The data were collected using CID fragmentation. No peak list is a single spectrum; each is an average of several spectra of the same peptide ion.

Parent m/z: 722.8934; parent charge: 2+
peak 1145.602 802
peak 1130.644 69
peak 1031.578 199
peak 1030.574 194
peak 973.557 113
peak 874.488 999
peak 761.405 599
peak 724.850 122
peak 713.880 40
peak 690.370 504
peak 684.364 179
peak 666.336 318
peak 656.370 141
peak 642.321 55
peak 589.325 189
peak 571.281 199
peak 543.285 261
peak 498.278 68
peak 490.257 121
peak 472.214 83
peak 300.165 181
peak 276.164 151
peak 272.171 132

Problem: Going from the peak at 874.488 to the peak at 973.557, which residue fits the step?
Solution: That is a gap of 99.069, so it matches valine (V) (residue mass 99.068).

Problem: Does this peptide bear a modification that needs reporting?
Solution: Yes, modified as follows: deamidation on N3.

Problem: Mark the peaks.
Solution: a(2) (272.171), y(2) (276.164), b(2) (300.165), b(4) (472.214), y(4) (490.257), a(5) (543.285), b(5) (571.281), y(5) (589.325), a(6) (656.370), b(6) (684.364), y(6) (690.370), parent-H2O++ (713.880), y(7) (761.405), y(8) (874.488), y(9) (973.557), y(10) (1030.574), y(10) M+1 (1031.578), y(11) (1145.602)

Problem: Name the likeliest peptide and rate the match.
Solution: LWN(deam)GVLATVVDTR
Conf.: firm

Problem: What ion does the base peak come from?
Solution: m/z 874.488 is identified as y(8), representing the last 8 residues (LATVVDTR), charge 1+.

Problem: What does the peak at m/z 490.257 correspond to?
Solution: The signal at m/z 490.257 corresponds to y(4), namely the last 4 residues (VDTR), charge 1+.

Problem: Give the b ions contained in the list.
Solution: b2, b4, b5 and b6.

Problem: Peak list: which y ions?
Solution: y2, y4, y5, y6, y7, y8, y9, y10 and y11.